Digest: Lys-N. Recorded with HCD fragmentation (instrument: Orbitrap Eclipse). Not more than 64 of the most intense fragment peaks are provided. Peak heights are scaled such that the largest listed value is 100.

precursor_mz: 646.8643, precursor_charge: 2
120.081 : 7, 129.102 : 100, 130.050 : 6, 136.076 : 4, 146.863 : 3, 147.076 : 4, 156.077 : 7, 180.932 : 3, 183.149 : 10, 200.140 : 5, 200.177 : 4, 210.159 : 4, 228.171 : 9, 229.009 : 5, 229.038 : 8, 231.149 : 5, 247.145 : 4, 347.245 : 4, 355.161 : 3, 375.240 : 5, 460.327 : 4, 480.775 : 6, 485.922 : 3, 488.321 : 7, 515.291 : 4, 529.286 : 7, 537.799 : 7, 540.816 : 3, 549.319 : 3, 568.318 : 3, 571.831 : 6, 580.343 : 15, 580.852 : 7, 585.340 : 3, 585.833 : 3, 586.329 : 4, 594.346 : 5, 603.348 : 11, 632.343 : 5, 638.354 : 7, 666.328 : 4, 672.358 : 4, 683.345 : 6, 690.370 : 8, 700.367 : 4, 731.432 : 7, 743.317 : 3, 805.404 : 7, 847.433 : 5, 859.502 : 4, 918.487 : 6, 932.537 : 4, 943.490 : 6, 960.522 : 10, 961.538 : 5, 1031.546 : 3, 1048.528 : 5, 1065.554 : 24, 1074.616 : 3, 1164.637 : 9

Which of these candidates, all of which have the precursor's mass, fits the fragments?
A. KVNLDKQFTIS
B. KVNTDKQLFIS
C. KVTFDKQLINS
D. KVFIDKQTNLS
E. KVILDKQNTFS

Which one? D, KVFIDKQTNLS.

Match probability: 0.99
Peak labels:
m/z 690.370: y6
m/z 805.404: y7
m/z 918.487: y8
m/z 1065.554: y9
m/z 1164.637: y10
m/z 228.171: b2
m/z 375.240: b3
m/z 488.321: b4
m/z 603.348: b5
m/z 731.432: b6
m/z 859.502: b7
m/z 480.775: b8(2+)
m/z 537.799: b9(2+)
m/z 594.346: b10(2+)
m/z 672.358: y6-H2O
m/z 1048.528: y9-NH3
m/z 210.159: b2-H2O
m/z 585.340: b5-H2O
m/z 586.329: b5-NH3
m/z 529.286: b9-NH3(2+)
m/z 585.833: b10-NH3(2+)
m/z 200.177: a2
m/z 347.245: a3
m/z 460.327: a4
m/z 638.354: precursor-NH3(2+)
m/z 120.081: Imm-F